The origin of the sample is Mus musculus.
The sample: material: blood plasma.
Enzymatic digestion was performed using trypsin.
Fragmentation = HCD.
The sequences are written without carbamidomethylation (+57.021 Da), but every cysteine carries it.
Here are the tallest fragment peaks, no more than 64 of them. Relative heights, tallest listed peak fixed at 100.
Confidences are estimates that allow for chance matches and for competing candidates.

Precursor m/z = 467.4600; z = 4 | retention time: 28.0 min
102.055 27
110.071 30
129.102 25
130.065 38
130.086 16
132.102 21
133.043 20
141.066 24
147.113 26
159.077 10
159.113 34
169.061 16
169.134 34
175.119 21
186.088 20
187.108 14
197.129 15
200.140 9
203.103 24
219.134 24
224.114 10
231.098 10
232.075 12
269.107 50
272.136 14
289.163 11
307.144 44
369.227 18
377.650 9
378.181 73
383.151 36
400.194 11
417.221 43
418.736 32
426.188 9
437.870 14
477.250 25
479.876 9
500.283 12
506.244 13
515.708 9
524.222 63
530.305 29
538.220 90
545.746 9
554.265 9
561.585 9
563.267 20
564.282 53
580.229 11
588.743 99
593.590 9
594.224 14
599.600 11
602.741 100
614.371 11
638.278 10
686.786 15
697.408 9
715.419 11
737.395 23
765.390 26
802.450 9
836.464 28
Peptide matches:
1) ANLMHNLGGEEVSVACK, carrying a calcium ion in place of two protons (+37.947 Da) at an undetermined site (prob. 0.90)
Protein: Alpha-2-HS-glycoprotein (Ahsg, P29699); Protein positions: 232-248; Neutral mass: 1865.811 Da
Marked peaks:
- y1+, 147.113
- y2+, 307.144
- y3+, 378.181
- y4+, 477.250
- y5+, 564.282
- y13+++, 479.876
- b2+, 186.088
- b10++, 538.220
- b11++, 602.741
- y1-H2O+, 129.102
- y1-NH3+, 130.086
- b2-NH3+, 169.061
- b11-NH3++, 594.224
- b13-H2O++, 686.786
- MHN internal, 383.151
- imm(E), 102.055
- imm(H), 110.071
- imm(C(cam)), 133.043